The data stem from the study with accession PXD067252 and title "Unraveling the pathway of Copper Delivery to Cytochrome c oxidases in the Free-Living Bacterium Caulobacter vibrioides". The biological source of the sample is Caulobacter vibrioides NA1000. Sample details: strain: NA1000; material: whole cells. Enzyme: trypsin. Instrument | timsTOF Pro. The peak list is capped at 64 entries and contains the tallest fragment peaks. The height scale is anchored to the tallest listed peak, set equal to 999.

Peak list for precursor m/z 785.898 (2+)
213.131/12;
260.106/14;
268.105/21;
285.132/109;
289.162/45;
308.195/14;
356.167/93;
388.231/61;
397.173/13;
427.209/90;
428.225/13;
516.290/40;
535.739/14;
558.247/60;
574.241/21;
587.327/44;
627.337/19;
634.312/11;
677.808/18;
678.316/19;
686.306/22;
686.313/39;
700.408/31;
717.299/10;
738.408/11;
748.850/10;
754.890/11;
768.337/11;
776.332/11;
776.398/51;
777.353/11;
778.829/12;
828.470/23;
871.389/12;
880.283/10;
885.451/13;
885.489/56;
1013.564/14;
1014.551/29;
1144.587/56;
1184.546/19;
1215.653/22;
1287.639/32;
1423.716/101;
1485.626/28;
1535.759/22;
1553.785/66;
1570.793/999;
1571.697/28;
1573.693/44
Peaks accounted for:
- 289.162: y3 +GGR
- 388.231: y4 +V
- 516.290: y5 +Q
- 587.327: y6 +A
- 700.408: y7 +L
- 828.470: y8 +Q
- 885.489: y9 +G
- 1013.564: y10 +Q
- 1144.587: y11 +M
- 1423.716: y14 +HAA
- 285.132: b2 +FH
- 356.167: b3 +A
- 427.209: b4 +A
- 558.247: b5 +M
- 686.306: b6 +Q
- 871.389: b8 +GQ
- 1570.793: prec
What it could be:
  FHAAMQGQLAQVGGR	0.99
Chemical formula: C67H107N23O19S | Calculated mass: 1569.7834 Da | Matched intensity: 73% | Bonds covered: 12 of 14 | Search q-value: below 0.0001 | Measured neutral mass: 1569.781 Da